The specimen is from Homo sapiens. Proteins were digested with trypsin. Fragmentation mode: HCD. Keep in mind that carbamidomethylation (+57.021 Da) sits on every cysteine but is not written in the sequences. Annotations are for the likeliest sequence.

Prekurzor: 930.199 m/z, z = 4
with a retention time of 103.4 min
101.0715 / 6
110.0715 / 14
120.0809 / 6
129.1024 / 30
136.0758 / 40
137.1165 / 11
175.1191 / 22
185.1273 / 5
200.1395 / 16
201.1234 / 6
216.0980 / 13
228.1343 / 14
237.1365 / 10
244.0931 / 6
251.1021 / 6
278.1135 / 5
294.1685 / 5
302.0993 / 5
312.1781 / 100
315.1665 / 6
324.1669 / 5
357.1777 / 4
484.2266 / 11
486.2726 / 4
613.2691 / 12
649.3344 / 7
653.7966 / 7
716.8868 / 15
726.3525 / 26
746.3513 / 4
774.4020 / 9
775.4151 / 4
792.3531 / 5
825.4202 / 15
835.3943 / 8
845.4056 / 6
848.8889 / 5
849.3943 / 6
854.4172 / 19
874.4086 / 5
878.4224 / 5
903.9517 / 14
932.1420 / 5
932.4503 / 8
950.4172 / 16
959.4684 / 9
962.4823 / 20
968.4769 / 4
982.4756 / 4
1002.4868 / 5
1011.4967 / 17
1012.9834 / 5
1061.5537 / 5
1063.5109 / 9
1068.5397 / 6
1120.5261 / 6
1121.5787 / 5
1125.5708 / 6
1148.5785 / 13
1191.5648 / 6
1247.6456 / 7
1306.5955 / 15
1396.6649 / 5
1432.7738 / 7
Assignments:
| m/z | ion |
|---|---|
| 175.1191 | y1 +R |
| 312.1781 | y2 +H |
| 484.2266 | y4 +GD |
| 613.2691 | y5 +E |
| 726.3525 | y6 +I |
| 825.4202 | y7 +V |
| 962.4823 | y8 +H |
| 1061.5537 | y9 +V |
| 1148.5785 | y10 +S |
| 1247.6456 | y11 +V |
| 1432.7738 | y13 +GK |
| 716.8868 | y13(2+) |
| 774.4020 | y14(2+) +D |
| 854.4172 | y15(2+) +C |
| 903.9517 | y16(2+) +V |
| 1011.4967 | y18(2+) +SQ |
| 200.1395 | b2 +AK |
| 486.2726 | b6 |
| 649.3344 | b7 +Y |
| 835.3943 | b9 +GE |
| 950.4172 | b10 +D |
| 1063.5109 | b11 +L |
| 1120.5261 | b12 +G |
| 1191.5648 | b13 +A |
| 1306.5955 | b14 +D |
| 653.7966 | b14(2+) |
| 792.3531 | b16(2+) +YN |
| 848.8889 | b17(2+) +L |
| 294.1685 | y2-H2O |
| 845.4056 | y15-H2O(2+) |
| 959.4684 | y17-NH3(2+) |
| 1002.4868 | y18-H2O(2+) |
| 201.1234 | internal LS |
| 216.0980 | internal SQ |
| 228.1343 | internal NL |
| 237.1365 | internal VH |
| 244.0931 | internal GAD |
| 278.1135 | internal YN |
| 302.0993 | internal GED |
| 315.1665 | internal NLS |
| 324.1669 | internal SVH |
| 357.1777 | internal DLGA |
| 101.0715 | imm Q |
| 110.0715 | imm H |
| 136.0758 | imm Y |
| 849.3943 | b17(2+) 13C |
Assignment: AKTGGAYGEDLGADYNLSQVCDGKVSVHVIEGDHR, probability 99%
Formula: C157H245N47O56S
Backbone bonds with an ion: 25 of 34
Source protein: Fatty acid synthase (FASN, P49327)
Position in protein: 2448-2482
Taxon: Homo sapiens
Precursor neutral mass: 3716.767 Da